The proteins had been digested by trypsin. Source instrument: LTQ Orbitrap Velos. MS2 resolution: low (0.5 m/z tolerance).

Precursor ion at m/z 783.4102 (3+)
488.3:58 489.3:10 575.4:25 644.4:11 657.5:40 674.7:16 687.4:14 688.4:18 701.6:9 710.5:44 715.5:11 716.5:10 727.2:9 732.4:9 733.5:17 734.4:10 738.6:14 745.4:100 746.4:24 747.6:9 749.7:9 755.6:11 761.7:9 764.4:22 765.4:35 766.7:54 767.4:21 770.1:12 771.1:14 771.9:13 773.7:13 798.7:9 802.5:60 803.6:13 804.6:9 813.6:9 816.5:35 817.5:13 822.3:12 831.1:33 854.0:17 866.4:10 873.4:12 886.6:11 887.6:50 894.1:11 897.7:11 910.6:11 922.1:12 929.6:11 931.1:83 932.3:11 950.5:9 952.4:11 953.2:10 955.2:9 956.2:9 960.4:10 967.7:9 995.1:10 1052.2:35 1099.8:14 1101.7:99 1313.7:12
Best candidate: VVM(+15.99)MPLDASSLMGAIAGISELVK
Posterior probability: 40%
Also possible: VVMM(+15.99)PLDASSLMGAIAGISELVK - 35%; VVMMPLDASSLM(+15.99)GAIAGISELVK - 25%
Neutral mass: 2347.209 Da
Matched peaks (best match):
- 745.4: y7
- 1101.7: b22^2
- 931.1: b19^2
- 802.5: b16^2
- 488.3: y4
- 766.7: b15^2
- 887.6: b18^2
- 710.5: b14^2
- 1052.2: b21^2
- 816.5: y8
- 831.1: b17^2
- 575.4: y5
- 746.4: y7 iso1
- 688.4: y6
- 738.6: y15^2
- 687.4: b6
- 817.5: y8 iso1
- 873.4: b8
- 929.6: y9
- 489.3: y4 iso1